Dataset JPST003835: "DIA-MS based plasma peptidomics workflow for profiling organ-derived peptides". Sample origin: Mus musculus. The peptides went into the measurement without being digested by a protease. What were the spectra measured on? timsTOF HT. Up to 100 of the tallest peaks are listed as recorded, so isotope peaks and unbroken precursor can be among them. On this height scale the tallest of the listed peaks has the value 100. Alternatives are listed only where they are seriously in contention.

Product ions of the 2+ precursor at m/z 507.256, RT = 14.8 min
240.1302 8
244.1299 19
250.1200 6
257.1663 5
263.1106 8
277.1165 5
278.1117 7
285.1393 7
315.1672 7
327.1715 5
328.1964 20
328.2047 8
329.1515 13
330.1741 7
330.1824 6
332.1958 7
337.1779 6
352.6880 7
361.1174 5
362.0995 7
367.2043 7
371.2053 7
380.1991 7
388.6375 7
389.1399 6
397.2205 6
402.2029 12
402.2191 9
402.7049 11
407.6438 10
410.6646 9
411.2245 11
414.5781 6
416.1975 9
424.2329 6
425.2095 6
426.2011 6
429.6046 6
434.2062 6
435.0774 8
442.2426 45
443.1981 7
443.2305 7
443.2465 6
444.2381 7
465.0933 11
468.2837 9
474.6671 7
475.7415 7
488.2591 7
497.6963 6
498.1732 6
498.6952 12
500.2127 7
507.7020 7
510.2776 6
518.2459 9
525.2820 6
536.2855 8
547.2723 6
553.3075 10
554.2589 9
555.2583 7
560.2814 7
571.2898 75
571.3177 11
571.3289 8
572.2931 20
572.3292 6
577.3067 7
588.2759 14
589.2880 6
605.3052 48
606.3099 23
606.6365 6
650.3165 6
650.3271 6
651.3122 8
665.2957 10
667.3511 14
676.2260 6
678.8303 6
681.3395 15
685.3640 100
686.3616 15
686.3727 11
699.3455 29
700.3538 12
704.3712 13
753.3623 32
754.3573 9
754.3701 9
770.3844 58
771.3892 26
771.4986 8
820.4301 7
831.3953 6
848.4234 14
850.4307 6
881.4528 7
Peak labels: 329.15: y2 +YF; 443.20: y3 +N; 571.29: y4 +K; 699.35: y5 +Q; 770.38: y6 +A; 244.13: b3 +SGV; 315.17: b4 +A; 443.23: b5 +Q; 571.32: b6 +K; 685.36: b7 +N; 848.42: b8 +Y; 554.26: y4-17; 753.36: y6-17; 425.21: b5-18; 426.20: b5-17; 553.31: b6-18; 667.35: b7-18; 831.40: b8-17; 416.20: b8-17^2+; 820.43: a8; 328.20: internal AQK; 371.21: internal QKN; 442.24: internal AQKN; 443.25: internal AQKN isotope; 555.26: y4-17 isotope; 572.29: y4 isotope; 686.36: b7 isotope; 686.37: b7 isotope; 700.35: y5 isotope; 754.37: y6-17 isotope; 771.39: y6 isotope
Proposed peptide: SGVAQKNYF 0.99
Modified residues: none
Molecular formula: C46H68N12O14
Theoretical neutral mass: 1012.4978 Da
Matched intensity: 52%
Bond coverage: 6 of 8
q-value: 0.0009
Species: Mus musculus
Neutral mass: 1012.497 Da